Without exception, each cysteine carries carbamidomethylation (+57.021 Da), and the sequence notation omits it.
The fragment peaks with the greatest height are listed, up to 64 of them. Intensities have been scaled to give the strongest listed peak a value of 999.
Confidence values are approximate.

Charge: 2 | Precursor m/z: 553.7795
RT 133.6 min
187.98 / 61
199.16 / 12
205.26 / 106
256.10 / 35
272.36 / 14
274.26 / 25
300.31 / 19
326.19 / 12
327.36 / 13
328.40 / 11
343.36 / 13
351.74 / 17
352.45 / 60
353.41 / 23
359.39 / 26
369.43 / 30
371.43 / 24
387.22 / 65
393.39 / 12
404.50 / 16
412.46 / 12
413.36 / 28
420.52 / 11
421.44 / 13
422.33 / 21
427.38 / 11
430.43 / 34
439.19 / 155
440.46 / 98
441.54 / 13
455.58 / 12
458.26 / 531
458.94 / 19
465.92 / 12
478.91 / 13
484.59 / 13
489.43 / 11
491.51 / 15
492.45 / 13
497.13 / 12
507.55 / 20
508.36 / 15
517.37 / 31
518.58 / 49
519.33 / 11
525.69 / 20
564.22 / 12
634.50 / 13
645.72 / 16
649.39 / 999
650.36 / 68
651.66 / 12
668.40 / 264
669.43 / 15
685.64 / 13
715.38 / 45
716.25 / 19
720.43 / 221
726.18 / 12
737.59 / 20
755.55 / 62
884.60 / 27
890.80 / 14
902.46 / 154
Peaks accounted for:
| m/z | ion |
|---|---|
| 205.26 | y1 |
| 352.45 | y2 |
| 439.19 | y3 |
| 649.39 | y5 |
| 720.43 | y6 |
| 274.26 | b3 |
| 387.22 | b4 |
| 458.26 | b5 |
| 668.40 | b7 |
| 755.55 | b8 |
| 902.46 | b9 |
| 256.10 | b3-H2O |
| 440.46 | b5-H2O |
| 884.60 | b9-H2O |
| 359.39 | a4 |
| 441.54 | b5-H2O isotope |
| 669.43 | b7 isotope |
Rank 1: DTGLAPISFW
Confidence in the match: 0.99
Close rivals: none close
Modified residues: none
Elemental formula: C53H75N11O15
Precursor mass error: +0.0 ppm
Cleavages seen: 6 of 9
Protein match: 26S proteasome regulatory subunit 7 homolog (rpt1, O42931)
Organism: Schizosaccharomyces pombe
Neutral mass: 1105.544 Da
Order not fixed by the main ion series: D1-G3, P6-I7

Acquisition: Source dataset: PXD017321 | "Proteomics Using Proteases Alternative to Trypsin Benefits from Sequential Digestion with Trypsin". Organism(s): Schizosaccharomyces pombe OY26. Recorded for this sample: strain: oy26; material: whole cell lysate; extract: in-gel digest with AspN. Proteolytic enzyme: Asp-N. Instrument and fragmentation method: LTQ Orbitrap Elite, CID. The fragment scans are low resolution (about ±0.5 m/z).